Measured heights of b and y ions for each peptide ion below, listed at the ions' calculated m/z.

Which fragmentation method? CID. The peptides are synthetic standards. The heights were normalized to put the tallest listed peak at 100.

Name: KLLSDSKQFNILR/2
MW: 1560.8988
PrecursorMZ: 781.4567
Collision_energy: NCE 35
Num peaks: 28
288.203 5 y_2
355.270 10 b_3
401.287 7 y_3
442.302 7 b_4
459.780 5 y_7²⁺
503.296 7 y_8²⁺
515.330 12 y_4
524.295 5 b_9²⁺
557.329 21 b_5
560.809 5 y_9²⁺
604.325 5 y_10²⁺
637.859 7 b_11²⁺
644.361 17 b_6
660.867 19 y_11²⁺
662.398 36 y_5
694.401 7 b_12²⁺
717.409 100 y_12²⁺
772.456 21 b_7
790.457 21 y_6
900.515 5 b_8
918.552 12 y_7
1005.584 36 y_8
1047.583 5 b_9
1120.611 10 y_9
1161.626 5 b_10
1207.643 14 y_10
1274.710 5 b_11
1320.727 7 y_11

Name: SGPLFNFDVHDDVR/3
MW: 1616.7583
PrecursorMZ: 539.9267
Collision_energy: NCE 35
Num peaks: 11
242.114 11 b_3
274.187 47 y_2
355.198 16 b_4
370.688 42 y_6²⁺
502.266 21 b_5
558.757 42 y_9²⁺
632.291 100 y_10²⁺
672.796 26 b_12²⁺
688.833 37 y_11²⁺
737.360 47 y_12²⁺
878.404 5 b_8

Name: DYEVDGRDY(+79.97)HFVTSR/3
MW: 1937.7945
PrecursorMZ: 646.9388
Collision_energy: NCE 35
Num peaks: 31
262.151 3 y_2
279.098 15 b_2
305.171 4 y_5²⁺
363.199 12 y_3
373.701 9 y_6²⁺
408.140 14 b_3
418.183 5 b_7²⁺
462.267 31 y_4
475.696 3 b_8²⁺
495.216 100 y_7²⁺
507.209 6 b_4
552.729 6 y_8²⁺
597.211 9 b_9²⁺
609.336 33 y_5
622.235 10 b_5
630.780 26 y_9²⁺
659.290 45 y_10²⁺
665.740 22 b_10²⁺
716.804 35 y_11²⁺
739.275 18 b_11²⁺
746.394 3 y_6
766.338 66 y_12²⁺
788.809 14 b_12²⁺
830.859 53 y_13²⁺
835.358 6 b_7
839.333 5 b_13²⁺
882.849 4 b_14²⁺
912.391 2 y_14²⁺
950.385 39 b_8
989.424 5 y_7
1193.415 7 b_9

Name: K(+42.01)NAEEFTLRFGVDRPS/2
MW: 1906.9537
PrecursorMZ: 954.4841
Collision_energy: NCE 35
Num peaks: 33
285.156 2 b_2
356.193 4 b_3
359.204 34 y_3
467.249 2 y_8²⁺
474.231 2 y_4
485.235 1 b_4
566.293 4 b_9²⁺
573.299 1 y_5
574.315 2 y_10²⁺
614.278 2 b_5
630.321 6 y_6
647.849 12 y_11²⁺
668.338 1 b_11²⁺
712.370 24 y_12²⁺
761.346 2 b_6
776.891 2 y_13²⁺
777.389 18 y_7
812.410 5 y_14²⁺
853.436 58 b_14²⁺
862.394 3 b_7
869.431 1 y_15²⁺
901.963 9 b_15²⁺
933.490 5 y_8
975.478 1 b_8
1046.574 2 y_9
1131.579 15 b_9
1147.622 1 y_10
1278.648 6 b_10
1294.690 2 y_11
1335.669 2 b_11
1423.733 2 y_12
1434.738 6 b_12
1549.765 100 b_13

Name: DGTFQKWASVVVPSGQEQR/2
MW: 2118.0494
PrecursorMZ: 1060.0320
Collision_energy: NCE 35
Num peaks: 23
549.230 2 b_5
617.300 2 y_5
677.325 2 b_6
704.332 2 y_6
785.920 3 y_14²⁺
801.385 100 y_7
863.405 11 b_7
900.453 35 y_8
923.484 1 y_16²⁺
934.442 12 b_8
974.008 1 y_17²⁺
999.522 30 y_9
1002.518 23 y_18²⁺
1021.474 3 b_9
1098.590 10 y_10
1120.542 8 b_10
1185.622 24 y_11
1219.611 10 b_11
1256.659 27 y_12
1318.679 26 b_12
1442.739 27 y_13
1570.834 4 y_14
1816.886 1 b_17

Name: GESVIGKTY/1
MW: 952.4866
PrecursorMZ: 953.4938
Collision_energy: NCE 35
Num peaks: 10
373.172 6 b_4
411.224 10 y_3
468.245 38 y_4
486.256 16 b_5
543.277 9 b_6
581.329 16 y_5
671.372 26 b_7
680.398 4 y_6
767.430 25 y_7
772.420 100 b_8

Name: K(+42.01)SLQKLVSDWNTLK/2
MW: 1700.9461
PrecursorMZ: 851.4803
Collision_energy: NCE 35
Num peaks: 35
258.145 7 b_2
260.197 3 y_2
361.245 11 y_3
371.229 16 b_3
463.787 2 b_8²⁺
475.287 12 y_4
499.287 25 b_4
521.301 6 b_9²⁺
538.293 2 y_9²⁺
602.340 7 y_10²⁺
614.340 5 b_10²⁺
627.382 22 b_5
661.367 100 y_5
666.370 7 y_11²⁺
671.362 17 b_11²⁺
721.886 22 b_12²⁺
722.912 53 y_12²⁺
740.466 48 b_6
766.428 10 y_13²⁺
776.394 30 y_6
778.428 53 b_13²⁺
839.535 79 b_7
863.426 49 y_7
926.567 15 b_8
962.494 61 y_8
1041.594 87 b_9
1075.578 58 y_9
1203.673 30 y_10
1227.673 19 b_10
1331.732 16 y_11
1341.716 15 b_11
1442.764 13 b_12
1444.816 6 y_12
1531.848 1 y_13
1555.848 18 b_13

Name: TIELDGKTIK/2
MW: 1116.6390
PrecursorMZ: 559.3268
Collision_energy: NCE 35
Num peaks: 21
215.139 17 b_2
260.197 3 y_2
331.198 2 y_6²⁺
344.182 11 b_3
361.245 5 y_3
387.740 19 y_7²⁺
429.732 3 b_8²⁺
452.261 41 y_8²⁺
457.266 5 b_4
486.274 3 b_9²⁺
489.340 3 y_4
508.803 12 y_9²⁺
546.361 18 y_5
572.293 4 b_5
629.314 3 b_6
661.388 35 y_6
757.409 7 b_7
774.472 41 y_7
858.457 5 b_8
903.515 100 y_8
971.541 9 b_9

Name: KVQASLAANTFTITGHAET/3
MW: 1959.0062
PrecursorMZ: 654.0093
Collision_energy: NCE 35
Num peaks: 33
349.713 1 b_7²⁺
356.229 2 b_3
385.232 1 b_8²⁺
427.266 1 b_4
457.204 2 y_4
488.740 2 y_9²⁺
492.777 17 b_10²⁺
514.226 9 y_5
539.264 2 y_10²⁺
566.311 10 b_11²⁺
596.286 2 y_11²⁺
615.273 22 y_6
616.835 11 b_12²⁺
627.382 12 b_6
631.804 5 y_12²⁺
673.377 9 b_13²⁺
698.420 4 b_7
723.901 23 b_14²⁺
728.357 5 y_7
752.412 2 b_15²⁺
767.381 2 y_15²⁺
769.457 5 b_8
802.899 1 y_16²⁺
820.941 10 b_16²⁺
829.405 10 y_8
856.460 15 b_17²⁺
866.929 1 y_17²⁺
883.500 4 b_9
916.463 2 y_18²⁺
920.981 100 b_18²⁺
976.473 2 y_9
984.547 5 b_10
1131.616 2 b_11

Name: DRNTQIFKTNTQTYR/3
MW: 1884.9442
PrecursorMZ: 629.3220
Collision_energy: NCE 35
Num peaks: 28
272.135 1 b_2
308.146 3 b_5²⁺
338.182 5 y_2
364.688 3 b_6²⁺
386.178 1 b_3
439.230 12 y_3
442.217 3 y_7²⁺
487.226 4 b_4
506.265 14 y_8²⁺
552.793 26 b_9²⁺
567.289 16 y_4
579.799 15 y_9²⁺
609.815 4 b_10²⁺
615.284 16 b_5
636.341 3 y_10²⁺
668.336 33 y_5
700.370 18 y_11²⁺
724.368 1 b_12²⁺
728.369 70 b_6
750.894 4 y_12²⁺
782.379 48 y_6
807.915 10 y_13²⁺
856.424 4 b_14²⁺
875.437 73 b_7
883.427 100 y_7
1003.532 27 b_8
1011.522 22 y_8
1158.590 11 y_9

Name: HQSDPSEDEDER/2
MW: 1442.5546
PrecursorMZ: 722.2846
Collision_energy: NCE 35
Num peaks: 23
266.125 15 b_2
304.162 33 y_2
353.157 2 b_3
419.188 3 y_3
468.184 48 b_4
488.696 3 y_8²⁺
546.210 2 y_9²⁺
548.231 13 y_4
635.229 2 b_11²⁺
652.269 2 b_6
653.755 8 y_11²⁺
663.258 9 y_5
781.311 3 b_7
792.301 3 y_6
879.333 3 y_7
896.338 10 b_8
976.385 100 y_8
1025.381 2 b_9
1091.412 13 y_9
1140.408 40 b_10
1178.444 49 y_10
1269.450 3 b_11
1306.503 4 y_11